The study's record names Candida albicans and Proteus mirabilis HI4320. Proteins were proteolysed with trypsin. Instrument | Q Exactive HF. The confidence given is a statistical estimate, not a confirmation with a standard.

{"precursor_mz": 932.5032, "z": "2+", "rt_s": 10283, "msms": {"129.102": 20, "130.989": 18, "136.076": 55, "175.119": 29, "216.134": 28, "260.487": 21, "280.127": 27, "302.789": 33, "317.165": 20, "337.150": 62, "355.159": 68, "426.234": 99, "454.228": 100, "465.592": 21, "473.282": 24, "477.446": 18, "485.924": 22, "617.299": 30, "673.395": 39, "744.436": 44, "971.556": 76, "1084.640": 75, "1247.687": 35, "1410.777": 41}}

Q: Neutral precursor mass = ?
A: From (m/z − 1.00728) × 2 we get 1862.992 Da.

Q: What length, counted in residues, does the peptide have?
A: Number of residues: 17.

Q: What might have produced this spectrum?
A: (pyro)-QVSGVYYINLASLNIAR
Probability correct: 99%
Lower-ranked matches: -

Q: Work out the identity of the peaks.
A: b5 (454.23) | a5 (426.23) | y9 (971.56) | y10 (1084.64) | b4 (355.16) | b4-18 (337.15) | immonium Y (136.08) | y7 (744.44) | y12 (1410.78) | y6 (673.40) | y11 (1247.69) | b6 (617.30) | y1 (175.12) | b3-18 (280.13) | y4 (473.28)